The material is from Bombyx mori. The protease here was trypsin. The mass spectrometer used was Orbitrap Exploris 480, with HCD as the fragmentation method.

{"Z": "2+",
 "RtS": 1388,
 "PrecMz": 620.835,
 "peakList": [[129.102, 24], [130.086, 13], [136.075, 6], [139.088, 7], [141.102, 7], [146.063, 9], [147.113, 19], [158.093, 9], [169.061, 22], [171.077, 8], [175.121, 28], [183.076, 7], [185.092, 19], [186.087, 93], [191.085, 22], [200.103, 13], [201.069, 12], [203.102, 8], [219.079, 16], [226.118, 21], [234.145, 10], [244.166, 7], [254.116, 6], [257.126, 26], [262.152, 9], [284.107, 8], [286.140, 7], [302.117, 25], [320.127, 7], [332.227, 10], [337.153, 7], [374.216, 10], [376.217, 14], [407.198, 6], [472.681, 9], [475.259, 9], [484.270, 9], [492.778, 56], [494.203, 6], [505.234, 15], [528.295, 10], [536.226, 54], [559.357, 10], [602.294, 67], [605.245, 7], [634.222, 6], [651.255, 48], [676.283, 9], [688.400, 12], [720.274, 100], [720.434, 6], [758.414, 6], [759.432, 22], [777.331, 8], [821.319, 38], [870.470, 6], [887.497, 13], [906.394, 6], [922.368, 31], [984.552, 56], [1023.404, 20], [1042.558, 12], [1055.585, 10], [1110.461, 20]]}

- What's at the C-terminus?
  Lysine (K).

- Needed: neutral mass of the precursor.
  1239.655 Da. Working: subtract the proton mass 1.00728 from the m/z, then multiply by 2.

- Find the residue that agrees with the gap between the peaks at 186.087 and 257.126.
  Difference 71.039, in line with alanine (A) (residue mass 71.037).

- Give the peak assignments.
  {"y(1) +K": 147.113, "y(2) +K[Carbamidomethyl]": 332.227, "y(4) +NL": 559.357, "y(5) +E": 688.400, "y(6) +A": 759.432, "y(7) +Q": 887.497, "y(8) +P": 984.552, "y(8)^2": 492.778, "y(9) +A": 1055.585, "y(9)^2": 528.295, "b(2) +GQ": 186.087, "b(3) +A": 257.126, "y(1)-H2O": 129.102, "y(1)-NH3": 130.086, "y(7)-NH3": 870.470, "y(8)-NH3^2": 484.270, "b(2)-NH3": 169.061, "b(4)-NH3": 337.153, "a(2)": 158.093}

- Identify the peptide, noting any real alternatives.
  GQAPQAENLK[Carbamidomethyl]K [90%]

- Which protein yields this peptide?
  Apolipophorins (A0A8R2AHC4), residues 1828 to 1838; number of other genes with the same peptide: 2.

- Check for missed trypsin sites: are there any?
  No.